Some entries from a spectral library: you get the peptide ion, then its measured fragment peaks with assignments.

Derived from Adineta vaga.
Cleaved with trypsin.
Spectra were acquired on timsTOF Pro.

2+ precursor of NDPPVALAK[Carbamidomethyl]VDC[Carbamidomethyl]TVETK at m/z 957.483
842.953:1000 = y15++
844.443:167
737.354:99 = y6
524.250:82
852.372:76 = y7
948.482:73 = precursor-H2O++
951.445:69 = y8
1207.598:61 = y10
900.956:58
365.219:56 = int PPVA
594.288:53 = b6
719.873:53
1136.558:51 = y9
463.310:47
794.421:46 = y14++
959.552:39
720.838:39
735.453:37
834.956:37
906.451:36
959.442:35
900.471:34 = y16++
791.916:33
844.468:33
745.894:33 = y13++
1062.588:33 = b10
917.984:33
314.170:32
779.430:32
447.185:29
452.287:28 = int PVALA
948.460:28
1320.695:28 = y11
792.376:27
779.413:27
1211.657:27
333.128:27
941.467:27
576.280:26 = b6-H2O
1078.598:26
1173.561:26
1339.655:26
478.298:25
1392.691:25
492.207:25
579.242:25
655.349:25
694.283:25
481.214:24
746.408:24
380.183:24
424.192:24
547.323:24
578.320:24
884.442:24 = b16++
457.228:24
779.398:24
796.030:24
604.317:23
1373.633:23
310.007:23
844.366:23
997.510:23
452.271:23
Certainty: 90%